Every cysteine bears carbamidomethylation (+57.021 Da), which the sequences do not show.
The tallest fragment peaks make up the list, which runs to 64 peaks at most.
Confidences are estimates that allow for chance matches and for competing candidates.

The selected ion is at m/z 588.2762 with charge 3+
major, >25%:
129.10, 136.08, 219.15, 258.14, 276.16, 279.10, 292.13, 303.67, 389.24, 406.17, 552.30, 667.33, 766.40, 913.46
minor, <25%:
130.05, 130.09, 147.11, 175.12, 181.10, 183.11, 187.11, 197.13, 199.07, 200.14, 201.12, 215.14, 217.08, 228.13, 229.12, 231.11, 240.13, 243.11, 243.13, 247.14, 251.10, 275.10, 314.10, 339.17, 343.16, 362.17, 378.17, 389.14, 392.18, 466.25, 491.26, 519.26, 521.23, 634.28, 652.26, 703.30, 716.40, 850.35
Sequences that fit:
1. YQNIDSEFVDYLEK, very high, 99%
Monoisotopic mass: 1761.8097 Da
Precursor mass error: -1.7 ppm
From protein: Peptide cleavage/export ABC transporter (IGS65_006450, A0AAX1K0V4)
Organism: Streptococcus mutans
Observed mass: 1761.807 Da
Stretches of unproven order: Y1-Q2, S6-E7
Peaks accounted for:
* 129.10 = y1-H2O+
* 130.09 = y1-NH3+
* 136.08 = imm. Y
* 147.11 = y1+
* 199.07 = SE-H2O internal
* 200.14 = NI-CO internal
* 201.12 = ID-CO internal
* 215.14 = LE-CO internal
* 217.08 = SE internal
* 219.15 = FV-CO internal
* 228.13 = NI internal
* 229.12 = ID internal
* 243.11 = QN internal
* 243.13 = LE internal
* 247.14 = FV internal
* 251.10 = DY-CO internal
* 258.14 = y2-H2O+
* 275.10 = b2-NH3+
* 276.16 = y2+
* 279.10 = DY internal
* 292.13 = b2+
* 343.16 = NID internal
* 362.17 = FVD internal
* 378.17 = VDY internal
* 389.14 = b3-NH3+
* 389.24 = y3+
* 392.18 = DYL internal
* 406.17 = b3+
* 491.26 = a4+
* 519.26 = b4+
* 521.23 = DYLE internal
* 552.30 = y4+
* 634.28 = b5+
* 667.33 = y5+
* 703.30 = b6-H2O+
* 766.40 = y6+
* 850.35 = b7+
* 913.46 = y7+

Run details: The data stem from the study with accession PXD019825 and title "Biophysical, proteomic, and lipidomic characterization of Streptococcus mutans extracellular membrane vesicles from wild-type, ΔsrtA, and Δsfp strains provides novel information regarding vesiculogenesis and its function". Source species: Streptococcus mutans serotype C. Conditions of this sample: material: cytoplasmic membrane; medium: Terleckyj defined medium; genotype: wild type. Peptides were produced with trypsin as the protease. Instrument: Q Exactive HF.